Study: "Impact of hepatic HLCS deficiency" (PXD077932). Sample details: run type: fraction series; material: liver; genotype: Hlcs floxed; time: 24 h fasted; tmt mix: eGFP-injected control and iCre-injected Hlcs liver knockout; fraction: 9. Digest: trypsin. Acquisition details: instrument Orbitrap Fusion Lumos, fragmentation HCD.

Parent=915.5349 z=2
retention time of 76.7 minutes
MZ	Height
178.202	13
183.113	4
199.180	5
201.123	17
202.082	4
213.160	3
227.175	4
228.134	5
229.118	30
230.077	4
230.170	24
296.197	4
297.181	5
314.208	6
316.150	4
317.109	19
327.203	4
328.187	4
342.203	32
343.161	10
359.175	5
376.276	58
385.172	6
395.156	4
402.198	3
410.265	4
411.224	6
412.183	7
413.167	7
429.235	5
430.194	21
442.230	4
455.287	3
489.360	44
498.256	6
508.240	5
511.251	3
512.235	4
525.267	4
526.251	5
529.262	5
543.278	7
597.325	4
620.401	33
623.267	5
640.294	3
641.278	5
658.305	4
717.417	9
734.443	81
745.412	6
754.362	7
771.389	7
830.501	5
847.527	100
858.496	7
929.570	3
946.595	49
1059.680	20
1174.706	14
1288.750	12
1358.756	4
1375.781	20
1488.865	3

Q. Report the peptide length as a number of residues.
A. Length: 14 residues.

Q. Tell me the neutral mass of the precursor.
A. 1829.055 Da, which is the difference m/z − 1.00728 multiplied by 2.

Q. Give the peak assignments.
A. y5 at 847.527, y4 at 734.443, y1 at 376.276, y6 at 946.595, y2 at 489.360, y3 at 620.401, b3 at 342.203, b2 at 229.118, whole tag at 230.170, internal LSND at 430.194, y7 at 1059.680, y10 at 1375.781, internal SND at 317.109, a2 at 201.123, y8 at 1174.706, y9 at 1288.750, internal NDL at 343.161, y4-NH3 at 717.417, b7 at 771.389, b7-NH3 at 754.362, a3 at 314.208, internal IN at 228.134, internal IL-CO at 199.180, internal DILS at 429.235, internal INM at 359.175, y5-NH3 at 830.501, internal DLV at 328.187, internal IL at 227.175, y10-NH3 at 1358.756, internal SN at 202.082, internal ND at 230.077, internal VIN at 327.203, internal NDLV at 442.230, y6-NH3 at 929.570, b4 at 455.287, y11 at 1488.865, internal LV at 213.160

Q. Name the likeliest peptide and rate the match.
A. LDILSNDLVINMLK[+229.1629]
Probability correct: 0.99

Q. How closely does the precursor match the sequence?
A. m/z (calc) = 915.5340; error = +0.9 ppm.

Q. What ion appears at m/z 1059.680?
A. At m/z 1059.680 the ion is y7, which denotes the last 7 residues (LVINMLK), charge 1+.

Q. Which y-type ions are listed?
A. y1, y2, y3, y4, y5, y6, y7, y8, y9, y10 and y11.